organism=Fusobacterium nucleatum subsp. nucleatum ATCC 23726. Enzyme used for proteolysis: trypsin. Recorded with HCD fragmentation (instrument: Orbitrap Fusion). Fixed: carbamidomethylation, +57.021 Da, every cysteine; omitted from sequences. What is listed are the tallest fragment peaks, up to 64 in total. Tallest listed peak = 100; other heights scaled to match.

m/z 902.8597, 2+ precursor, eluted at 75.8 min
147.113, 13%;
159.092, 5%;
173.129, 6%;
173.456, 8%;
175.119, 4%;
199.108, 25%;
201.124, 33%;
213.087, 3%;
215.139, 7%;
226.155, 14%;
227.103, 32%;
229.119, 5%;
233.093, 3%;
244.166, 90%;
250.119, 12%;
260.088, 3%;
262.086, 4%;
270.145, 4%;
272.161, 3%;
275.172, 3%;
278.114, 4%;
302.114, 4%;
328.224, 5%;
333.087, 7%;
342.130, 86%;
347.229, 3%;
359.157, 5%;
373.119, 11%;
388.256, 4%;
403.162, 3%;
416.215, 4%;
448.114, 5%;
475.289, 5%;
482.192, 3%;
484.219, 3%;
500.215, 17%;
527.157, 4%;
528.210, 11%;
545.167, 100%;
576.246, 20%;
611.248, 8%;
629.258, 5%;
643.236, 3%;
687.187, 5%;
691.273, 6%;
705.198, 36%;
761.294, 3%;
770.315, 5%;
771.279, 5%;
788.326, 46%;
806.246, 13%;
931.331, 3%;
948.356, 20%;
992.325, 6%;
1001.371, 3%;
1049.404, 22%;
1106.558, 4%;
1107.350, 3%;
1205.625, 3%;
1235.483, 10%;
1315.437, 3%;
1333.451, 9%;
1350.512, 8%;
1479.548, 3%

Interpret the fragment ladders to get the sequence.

Precursor neutral mass is 1803.705 Da (m/z 902.8597, charge state 2+).

y series, read from the C-terminus, beginning at water plus a proton (19.018):
y1 147.113: +128.095 = K
y2 244.166: +97.053 = P
y4 416.215: +172.049 = a gap that could be D + G
y5 576.246: +160.031 = C(+57.02)
y6 691.273: +115.027 = D
y7 788.326: +97.053 = P
y8 948.356: +160.030 = C(+57.02)
y9 1049.404: +101.048 = T
y10 1235.483: +186.079 = W
y11 1350.512: +115.029 = D
y12 1479.548: +129.036 = E
From the final y ion to the full peptide (MH+): 325.16 = a gap, left open

Putting the steps together: [325.16 Da]EDWTCPDC[172.049 Da]PK. This is not a full sequence.

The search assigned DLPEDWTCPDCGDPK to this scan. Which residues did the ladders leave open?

Gap 325.16 -> DLP (325.164)
Gap 172.049 -> GD (172.048)
Peptide mass: 1803.708 Da (calculated).

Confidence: near certain
Explained peaks:
147.113  y1
244.166  y2
416.215  y4
576.246  y5
691.273  y6
788.326  y7
948.356  y8
1049.404  y9
1235.483  y10
1350.512  y11
1479.548  y12
229.119  b2
226.155  y2-H2O
770.315  y7-H2O
931.331  y8-NH3
201.124  a2
333.087  int(DCG)
342.130  int(PED)
373.119  int(CPD)
403.162  int(DWT)
448.114  int(DCGD)
528.210  int(PEDW)
545.167  int(PDCGD)
629.258  int(PEDWT)
159.092  Imm-W